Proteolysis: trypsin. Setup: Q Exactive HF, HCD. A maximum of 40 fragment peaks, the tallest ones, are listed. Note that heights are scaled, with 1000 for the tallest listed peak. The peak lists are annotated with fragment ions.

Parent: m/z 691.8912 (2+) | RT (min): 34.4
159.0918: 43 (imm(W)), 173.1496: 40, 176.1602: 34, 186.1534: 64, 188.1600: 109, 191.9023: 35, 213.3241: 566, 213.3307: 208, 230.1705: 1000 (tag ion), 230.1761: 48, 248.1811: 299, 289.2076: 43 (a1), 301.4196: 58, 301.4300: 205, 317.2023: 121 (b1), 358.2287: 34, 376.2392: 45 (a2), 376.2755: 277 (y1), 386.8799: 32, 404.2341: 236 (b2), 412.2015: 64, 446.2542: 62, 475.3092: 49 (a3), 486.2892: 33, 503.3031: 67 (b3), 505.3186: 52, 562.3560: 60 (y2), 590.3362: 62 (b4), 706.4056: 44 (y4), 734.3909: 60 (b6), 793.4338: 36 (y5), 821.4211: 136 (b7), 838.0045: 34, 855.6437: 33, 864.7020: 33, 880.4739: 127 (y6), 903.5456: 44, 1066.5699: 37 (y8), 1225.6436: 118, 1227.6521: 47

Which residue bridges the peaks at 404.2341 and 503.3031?
They sit 99.0690 apart, and that matches valine (V) (residue mass 99.0684).

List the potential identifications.
(+229.16)-SSVSSGSWK(+229.16) - 99%

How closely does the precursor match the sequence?
The deviation from the calculated m/z of 691.8876 is +5.1 ppm.